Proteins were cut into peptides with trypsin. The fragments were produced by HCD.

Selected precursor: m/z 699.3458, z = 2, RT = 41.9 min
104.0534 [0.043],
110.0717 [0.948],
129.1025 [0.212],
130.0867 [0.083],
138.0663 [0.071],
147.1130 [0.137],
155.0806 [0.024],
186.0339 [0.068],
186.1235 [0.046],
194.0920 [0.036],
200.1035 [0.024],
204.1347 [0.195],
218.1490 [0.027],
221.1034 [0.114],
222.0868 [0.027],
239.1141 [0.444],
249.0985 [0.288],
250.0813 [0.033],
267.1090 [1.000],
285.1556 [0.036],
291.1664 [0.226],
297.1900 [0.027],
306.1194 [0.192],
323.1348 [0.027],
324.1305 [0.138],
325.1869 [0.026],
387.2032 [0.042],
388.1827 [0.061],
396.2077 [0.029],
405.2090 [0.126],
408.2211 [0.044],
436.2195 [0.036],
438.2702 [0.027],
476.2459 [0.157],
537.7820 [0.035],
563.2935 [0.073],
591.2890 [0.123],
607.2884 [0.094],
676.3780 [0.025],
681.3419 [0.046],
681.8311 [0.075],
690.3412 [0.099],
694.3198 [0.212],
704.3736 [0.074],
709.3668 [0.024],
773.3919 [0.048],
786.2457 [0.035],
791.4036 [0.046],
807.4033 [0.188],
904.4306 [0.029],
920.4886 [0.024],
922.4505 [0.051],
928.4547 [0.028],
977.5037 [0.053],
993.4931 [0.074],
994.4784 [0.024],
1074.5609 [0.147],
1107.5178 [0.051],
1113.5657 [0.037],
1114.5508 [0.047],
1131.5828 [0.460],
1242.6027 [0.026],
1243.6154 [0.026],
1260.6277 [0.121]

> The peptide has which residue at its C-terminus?
K (lysine).

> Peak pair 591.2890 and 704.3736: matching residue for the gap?
The distance between the peaks is 113.0846, which fits the residue mass of leucine or isoleucine (L/I), 113.0841.

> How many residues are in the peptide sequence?
Length: 14 residues.

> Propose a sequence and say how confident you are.
HDAPGLLSMANSGK
Estimated confidence: 99%

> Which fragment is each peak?
104.05 (imm(M)); 110.07 (imm(H)); 129.10 (y1-H2O); 130.09 (y1-NH3); 147.11 (y1); 155.08 (int PG); 186.12 (y2-H2O); 204.13 (y2); 291.17 (y3); 306.12 (b3-H2O); 324.13 (b3); 387.20 (y4-H2O); 388.18 (y4-NH3); 396.21 (b8²⁺); 405.21 (y4); 476.25 (y5); 537.78 (y11²⁺); 563.29 (a6); 591.29 (b6); 607.29 (y6); 676.38 (a7); 690.34 (precursor-H2O²⁺); 694.32 (y7); 704.37 (b7); 773.39 (b8-H2O); 791.40 (b8); 807.40 (y8); 904.43 (b9-H2O); 920.49 (y9); 922.45 (b9); 977.50 (y10); 1074.56 (y11); 1107.52 (b11); 1260.63 (y13)

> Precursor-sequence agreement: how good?
+0.1 ppm, based on a calculated m/z of 699.3457.

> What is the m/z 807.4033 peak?
The peak at m/z 807.4033 belongs to y8, i.e. the last 8 residues (LSMANSGK), charge 1+.